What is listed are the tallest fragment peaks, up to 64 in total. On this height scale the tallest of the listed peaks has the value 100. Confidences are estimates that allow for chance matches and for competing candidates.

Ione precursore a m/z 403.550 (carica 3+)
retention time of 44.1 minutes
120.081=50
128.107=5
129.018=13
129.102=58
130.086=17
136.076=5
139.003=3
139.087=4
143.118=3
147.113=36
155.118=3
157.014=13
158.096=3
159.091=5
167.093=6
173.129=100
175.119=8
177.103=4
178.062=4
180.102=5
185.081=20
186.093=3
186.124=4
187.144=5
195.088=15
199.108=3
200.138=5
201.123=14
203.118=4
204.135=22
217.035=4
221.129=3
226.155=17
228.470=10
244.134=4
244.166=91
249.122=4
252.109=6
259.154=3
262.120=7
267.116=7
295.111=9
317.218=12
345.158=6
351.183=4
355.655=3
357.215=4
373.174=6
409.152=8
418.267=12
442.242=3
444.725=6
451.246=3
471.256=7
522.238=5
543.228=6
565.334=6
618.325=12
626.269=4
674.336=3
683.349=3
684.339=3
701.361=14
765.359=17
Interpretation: SIM(ox)FNLKDPK
Confidence: low, 45%
Other candidates: SLM(ox)FNLKDPK - low, 45%; something else - very low, 10%
Measured neutral mass: 1207.628 Da
Ion assignments (top candidate):
147.113 → y1 +K
244.166 → y2 +P
180.102 → y3++ +D
201.123 → b2 +SI
129.102 → y1-H2O
130.086 → y1-NH3
226.155 → y2-H2O
173.129 → a2
262.120 → int. FN
267.116 → int. M(ox)F-CO
295.111 → int. M(ox)F
357.215 → int. LKD
409.152 → int. M(ox)FN
471.256 → int. NLKD
522.238 → int. IM(ox)FN
120.081 → imm F
Further peaks fit a co-eluting peptide: GHGFSGTFTLGK, 3+, precursor 403.54. Ions: b2 195.088, y2 204.135, b3 252.109, y3 317.218, y4 418.267, b6 543.228, y5 565.334

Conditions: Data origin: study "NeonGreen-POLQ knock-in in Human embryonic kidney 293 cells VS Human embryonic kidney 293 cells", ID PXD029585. The sample material stems from Homo sapiens. The sample: strain: HEK-293T; material: nuclear extract; extract: mNeonGreen-Trap immunoprecipitation. Digestion: trypsin. Instrument = Orbitrap Exploris 480; fragmentation = HCD.